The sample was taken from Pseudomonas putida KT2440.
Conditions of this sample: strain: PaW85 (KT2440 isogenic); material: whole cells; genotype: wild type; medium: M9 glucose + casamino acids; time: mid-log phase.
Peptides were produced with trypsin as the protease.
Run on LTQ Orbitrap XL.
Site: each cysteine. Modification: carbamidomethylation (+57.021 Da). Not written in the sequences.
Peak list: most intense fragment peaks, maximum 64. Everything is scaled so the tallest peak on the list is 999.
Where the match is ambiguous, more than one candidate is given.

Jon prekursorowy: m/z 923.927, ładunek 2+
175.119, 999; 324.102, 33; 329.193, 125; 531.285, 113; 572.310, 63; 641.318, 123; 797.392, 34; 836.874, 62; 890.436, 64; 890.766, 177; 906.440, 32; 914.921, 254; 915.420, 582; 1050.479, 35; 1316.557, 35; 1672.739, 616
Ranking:
  YCIEAQERHEQLDR (90%)
PTMs: only the fixed ones; Bonds covered: 5 of 13; Protein match: C4-type zinc finger protein, DksA/TraR family (PP_2220, Q88KS0); Location: 116-129; Species: Pseudomonas putida; Precursor neutral mass: 1845.839 Da
Fragment matches:
175.119, 999 (y1); 324.102, 33 (b2); 329.193, 125 (unassigned); 531.285, 113 (y4); 572.310, 63 (unassigned); 641.318, 123 (y10++); 797.392, 34 (y6); 836.874, 62 (b13++); 890.436, 64 (unassigned); 890.766, 177 (unassigned); 906.440, 32 (unassigned); 914.921, 254 (p-H2O++); 915.420, 582 (p-NH3++); 1050.479, 35 (b8); 1316.557, 35 (b10); 1672.739, 616 (b13)